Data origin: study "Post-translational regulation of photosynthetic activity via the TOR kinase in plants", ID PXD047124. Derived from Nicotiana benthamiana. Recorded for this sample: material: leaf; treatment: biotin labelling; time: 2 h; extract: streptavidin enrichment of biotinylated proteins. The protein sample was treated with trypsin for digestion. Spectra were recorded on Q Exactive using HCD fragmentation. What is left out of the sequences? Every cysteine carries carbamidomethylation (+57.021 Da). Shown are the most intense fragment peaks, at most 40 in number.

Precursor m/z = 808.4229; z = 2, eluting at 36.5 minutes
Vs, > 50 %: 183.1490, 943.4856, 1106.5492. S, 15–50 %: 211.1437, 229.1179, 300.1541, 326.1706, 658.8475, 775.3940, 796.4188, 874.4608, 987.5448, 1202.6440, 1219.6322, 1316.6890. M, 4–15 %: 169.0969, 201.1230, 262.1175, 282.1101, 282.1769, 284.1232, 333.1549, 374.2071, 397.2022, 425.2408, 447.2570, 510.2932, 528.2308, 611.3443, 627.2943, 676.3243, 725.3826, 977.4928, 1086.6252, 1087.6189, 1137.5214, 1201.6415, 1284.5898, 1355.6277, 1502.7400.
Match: IDAPIYFANTSYIK
Confidence: 99%
Other possibilities: none
Modified residues: none
Calculated mass: 1614.8294 Da
Share of listed intensity explained: 66%
Cleavages seen: 10 of 13
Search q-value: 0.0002
Residues whose order the peaks leave open: S11-K14
Annotation: 169.0969 -> int(AP); 183.1490 -> int(PI-CO); 201.1230 -> a2; 211.1437 -> int(PI); 229.1179 -> b2; 284.1232 -> int(DAP); 300.1541 -> b3; 333.1549 -> int(FAN); 374.2071 -> int(PIY); 510.2932 -> b5; 611.3443 -> y5; 658.8475 -> y11²⁺; 725.3826 -> y6; 796.4188 -> y7; 943.4856 -> y8; 1106.5492 -> b10; 1219.6322 -> y10; 1316.6890 -> y11; 1502.7400 -> y13